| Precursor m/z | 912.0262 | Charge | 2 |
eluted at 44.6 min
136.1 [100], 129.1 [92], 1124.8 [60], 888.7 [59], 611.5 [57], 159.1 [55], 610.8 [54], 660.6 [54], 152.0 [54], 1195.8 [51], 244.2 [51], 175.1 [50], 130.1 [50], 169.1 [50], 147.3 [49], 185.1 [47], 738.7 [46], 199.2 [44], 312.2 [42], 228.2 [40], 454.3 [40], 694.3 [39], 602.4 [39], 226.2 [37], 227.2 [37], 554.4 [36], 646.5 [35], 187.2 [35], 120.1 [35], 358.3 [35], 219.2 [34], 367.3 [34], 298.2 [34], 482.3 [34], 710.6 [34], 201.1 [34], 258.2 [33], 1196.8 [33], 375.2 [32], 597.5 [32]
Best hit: ASNLELAGLEGIRPLAAK - toss-up, 60%
Observed mass: 1822.038 Da
Peak labels: 129.1 -> y1-H2O, 147.3 -> y1, 159.1 -> b2, 1124.8 -> y11, 1195.8 -> y12, 1196.8 -> y12 M+1

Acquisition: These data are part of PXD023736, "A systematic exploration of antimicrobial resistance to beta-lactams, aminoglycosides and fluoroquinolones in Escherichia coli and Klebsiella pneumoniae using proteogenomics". Origin (species): Escherichia coli. Clinical Escherichia coli and Klebsiella pneumoniae isolates were profiled by whole genome sequencing, broth microdilution susceptibility testing and shotgun proteomics to see which antimicrobial resistance proteins can be detected by LC-MS/MS and explain resistance to beta-lactams, aminoglycosides and fluoroquinolones. Protein abundances, including porins, were compared between resistant and susceptible isolates. Recorded for this sample: material: cell pellet; medium: Mueller-Hinton II broth; time: overnight culture. For digestion, trypsin was used. The measurements used Orbitrap Fusion Lumos as the mass spectrometer and HCD for fragmentation. Fragment masses are of low resolution, good to about 0.5 m/z.